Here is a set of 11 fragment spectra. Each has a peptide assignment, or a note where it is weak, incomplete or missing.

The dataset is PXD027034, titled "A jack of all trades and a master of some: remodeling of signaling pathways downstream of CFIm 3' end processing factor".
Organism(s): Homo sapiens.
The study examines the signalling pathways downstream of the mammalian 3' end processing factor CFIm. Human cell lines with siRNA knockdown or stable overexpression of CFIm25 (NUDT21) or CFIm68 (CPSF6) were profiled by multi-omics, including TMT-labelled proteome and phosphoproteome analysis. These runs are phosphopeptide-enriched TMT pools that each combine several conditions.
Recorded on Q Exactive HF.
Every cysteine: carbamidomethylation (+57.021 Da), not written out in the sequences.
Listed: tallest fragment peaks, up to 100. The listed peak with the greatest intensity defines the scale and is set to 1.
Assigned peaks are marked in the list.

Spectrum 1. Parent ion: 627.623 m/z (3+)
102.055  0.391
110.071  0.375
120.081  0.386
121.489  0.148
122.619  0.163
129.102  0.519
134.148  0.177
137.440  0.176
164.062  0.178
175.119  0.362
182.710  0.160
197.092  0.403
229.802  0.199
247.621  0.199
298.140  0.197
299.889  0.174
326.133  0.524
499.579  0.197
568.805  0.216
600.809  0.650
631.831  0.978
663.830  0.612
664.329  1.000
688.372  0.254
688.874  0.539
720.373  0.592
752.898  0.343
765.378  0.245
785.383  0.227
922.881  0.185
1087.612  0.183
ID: no reliable match

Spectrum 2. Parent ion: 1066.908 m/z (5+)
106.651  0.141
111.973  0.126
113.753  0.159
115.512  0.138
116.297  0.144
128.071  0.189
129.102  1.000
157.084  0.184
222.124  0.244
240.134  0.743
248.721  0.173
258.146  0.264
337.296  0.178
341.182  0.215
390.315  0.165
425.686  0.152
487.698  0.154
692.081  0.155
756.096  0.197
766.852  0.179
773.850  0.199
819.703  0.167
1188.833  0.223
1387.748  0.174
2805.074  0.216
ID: no reliable match

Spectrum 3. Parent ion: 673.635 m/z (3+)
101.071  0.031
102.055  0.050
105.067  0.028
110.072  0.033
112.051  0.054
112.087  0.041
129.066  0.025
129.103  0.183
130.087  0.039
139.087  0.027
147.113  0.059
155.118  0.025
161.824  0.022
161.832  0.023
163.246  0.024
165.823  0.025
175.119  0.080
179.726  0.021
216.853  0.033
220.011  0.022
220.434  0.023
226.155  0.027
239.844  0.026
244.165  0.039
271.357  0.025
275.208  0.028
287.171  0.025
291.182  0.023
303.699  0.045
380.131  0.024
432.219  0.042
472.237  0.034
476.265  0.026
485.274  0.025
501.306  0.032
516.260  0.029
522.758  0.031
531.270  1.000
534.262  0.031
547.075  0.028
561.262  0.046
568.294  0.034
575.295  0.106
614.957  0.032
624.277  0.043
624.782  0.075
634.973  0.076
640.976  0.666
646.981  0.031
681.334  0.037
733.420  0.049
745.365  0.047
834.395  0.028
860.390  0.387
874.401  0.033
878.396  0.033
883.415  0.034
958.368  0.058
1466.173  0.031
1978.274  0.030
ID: no peptide assigned

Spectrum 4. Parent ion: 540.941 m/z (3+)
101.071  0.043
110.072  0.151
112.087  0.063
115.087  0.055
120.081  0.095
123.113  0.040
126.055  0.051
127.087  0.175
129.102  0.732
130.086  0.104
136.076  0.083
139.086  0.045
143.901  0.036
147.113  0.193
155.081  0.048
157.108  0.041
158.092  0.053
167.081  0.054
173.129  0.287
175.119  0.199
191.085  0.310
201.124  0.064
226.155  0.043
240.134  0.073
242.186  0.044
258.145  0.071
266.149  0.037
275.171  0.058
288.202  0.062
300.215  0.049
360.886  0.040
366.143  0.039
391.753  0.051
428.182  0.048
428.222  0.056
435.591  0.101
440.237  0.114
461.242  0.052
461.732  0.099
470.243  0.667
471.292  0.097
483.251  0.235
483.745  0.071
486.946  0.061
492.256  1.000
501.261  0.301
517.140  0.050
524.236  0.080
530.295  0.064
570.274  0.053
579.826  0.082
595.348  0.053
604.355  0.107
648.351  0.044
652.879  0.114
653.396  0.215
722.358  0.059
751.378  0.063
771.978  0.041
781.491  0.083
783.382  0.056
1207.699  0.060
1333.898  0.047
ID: no confident match

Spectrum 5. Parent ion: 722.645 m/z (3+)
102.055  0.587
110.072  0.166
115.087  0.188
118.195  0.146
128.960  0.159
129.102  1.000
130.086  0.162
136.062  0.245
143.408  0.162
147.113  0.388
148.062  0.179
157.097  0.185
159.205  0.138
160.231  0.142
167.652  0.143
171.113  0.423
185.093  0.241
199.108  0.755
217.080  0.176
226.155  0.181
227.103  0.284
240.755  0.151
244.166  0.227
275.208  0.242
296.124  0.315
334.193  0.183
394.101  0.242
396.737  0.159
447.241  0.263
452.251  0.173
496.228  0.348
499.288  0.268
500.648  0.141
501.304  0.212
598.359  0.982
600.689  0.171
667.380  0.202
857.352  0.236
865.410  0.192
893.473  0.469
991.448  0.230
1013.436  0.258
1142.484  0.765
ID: no reliable match

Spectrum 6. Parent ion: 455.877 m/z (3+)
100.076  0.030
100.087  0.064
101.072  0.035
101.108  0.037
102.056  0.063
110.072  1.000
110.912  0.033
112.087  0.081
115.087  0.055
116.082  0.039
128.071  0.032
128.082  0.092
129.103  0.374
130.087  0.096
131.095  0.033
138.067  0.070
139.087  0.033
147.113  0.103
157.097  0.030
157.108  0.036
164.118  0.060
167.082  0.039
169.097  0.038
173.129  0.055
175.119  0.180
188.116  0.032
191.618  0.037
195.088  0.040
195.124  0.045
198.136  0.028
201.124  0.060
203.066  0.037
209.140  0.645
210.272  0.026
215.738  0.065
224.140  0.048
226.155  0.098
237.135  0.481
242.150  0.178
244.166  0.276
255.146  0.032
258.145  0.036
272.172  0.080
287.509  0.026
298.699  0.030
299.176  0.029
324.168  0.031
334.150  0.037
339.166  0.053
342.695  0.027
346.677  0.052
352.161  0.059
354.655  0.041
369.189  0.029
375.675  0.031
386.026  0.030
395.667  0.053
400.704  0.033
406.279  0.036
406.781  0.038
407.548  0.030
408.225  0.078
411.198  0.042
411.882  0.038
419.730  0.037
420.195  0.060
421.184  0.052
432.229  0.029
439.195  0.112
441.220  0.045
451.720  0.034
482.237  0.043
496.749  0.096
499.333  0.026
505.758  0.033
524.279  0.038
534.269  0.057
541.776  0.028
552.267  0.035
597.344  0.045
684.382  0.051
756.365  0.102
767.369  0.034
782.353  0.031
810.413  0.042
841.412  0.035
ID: not identified

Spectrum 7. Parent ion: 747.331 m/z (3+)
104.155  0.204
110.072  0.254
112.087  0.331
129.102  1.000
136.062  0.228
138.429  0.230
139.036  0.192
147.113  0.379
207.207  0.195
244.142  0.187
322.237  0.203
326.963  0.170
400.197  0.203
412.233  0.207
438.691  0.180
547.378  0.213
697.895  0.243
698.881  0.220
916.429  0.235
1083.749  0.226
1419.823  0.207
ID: unassigned

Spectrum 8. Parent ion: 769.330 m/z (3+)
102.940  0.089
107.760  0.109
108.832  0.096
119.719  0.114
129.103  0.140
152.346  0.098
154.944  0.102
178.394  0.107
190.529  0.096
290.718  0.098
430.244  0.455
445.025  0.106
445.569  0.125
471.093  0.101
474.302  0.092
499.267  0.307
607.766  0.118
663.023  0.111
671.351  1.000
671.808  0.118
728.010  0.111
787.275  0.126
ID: unidentified

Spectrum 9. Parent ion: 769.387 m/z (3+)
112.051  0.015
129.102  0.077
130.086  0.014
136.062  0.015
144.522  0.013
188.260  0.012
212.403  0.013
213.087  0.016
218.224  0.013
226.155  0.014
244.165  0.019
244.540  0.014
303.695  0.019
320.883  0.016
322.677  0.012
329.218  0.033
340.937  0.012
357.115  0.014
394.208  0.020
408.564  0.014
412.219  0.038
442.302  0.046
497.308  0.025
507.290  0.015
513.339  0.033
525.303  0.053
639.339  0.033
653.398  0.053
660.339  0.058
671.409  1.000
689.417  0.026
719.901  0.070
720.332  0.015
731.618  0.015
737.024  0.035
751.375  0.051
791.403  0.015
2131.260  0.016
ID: no confident match

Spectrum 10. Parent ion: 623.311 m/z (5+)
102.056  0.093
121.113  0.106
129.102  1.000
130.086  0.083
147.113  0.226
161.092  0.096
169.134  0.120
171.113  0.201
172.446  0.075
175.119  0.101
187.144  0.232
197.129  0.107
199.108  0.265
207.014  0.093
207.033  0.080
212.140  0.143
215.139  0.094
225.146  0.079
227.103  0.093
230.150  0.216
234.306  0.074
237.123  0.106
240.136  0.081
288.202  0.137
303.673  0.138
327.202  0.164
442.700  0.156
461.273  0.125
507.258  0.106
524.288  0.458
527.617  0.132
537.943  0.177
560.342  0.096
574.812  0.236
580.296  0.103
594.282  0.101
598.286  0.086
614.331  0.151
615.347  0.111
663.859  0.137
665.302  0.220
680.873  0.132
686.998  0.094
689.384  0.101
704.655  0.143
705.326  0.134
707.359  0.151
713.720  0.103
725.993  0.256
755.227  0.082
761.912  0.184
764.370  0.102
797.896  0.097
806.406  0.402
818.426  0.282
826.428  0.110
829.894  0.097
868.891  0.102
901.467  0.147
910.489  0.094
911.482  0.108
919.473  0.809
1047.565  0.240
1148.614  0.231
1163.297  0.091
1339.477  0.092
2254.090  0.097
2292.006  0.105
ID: unidentified

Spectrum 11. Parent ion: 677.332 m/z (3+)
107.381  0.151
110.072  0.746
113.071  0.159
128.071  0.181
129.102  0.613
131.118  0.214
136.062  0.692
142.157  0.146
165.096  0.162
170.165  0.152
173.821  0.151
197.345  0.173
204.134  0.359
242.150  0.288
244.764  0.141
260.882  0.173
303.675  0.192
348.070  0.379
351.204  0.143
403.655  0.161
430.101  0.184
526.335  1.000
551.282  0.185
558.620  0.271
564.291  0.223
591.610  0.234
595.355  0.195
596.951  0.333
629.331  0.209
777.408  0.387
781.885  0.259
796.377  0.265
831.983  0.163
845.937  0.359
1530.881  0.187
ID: no confident match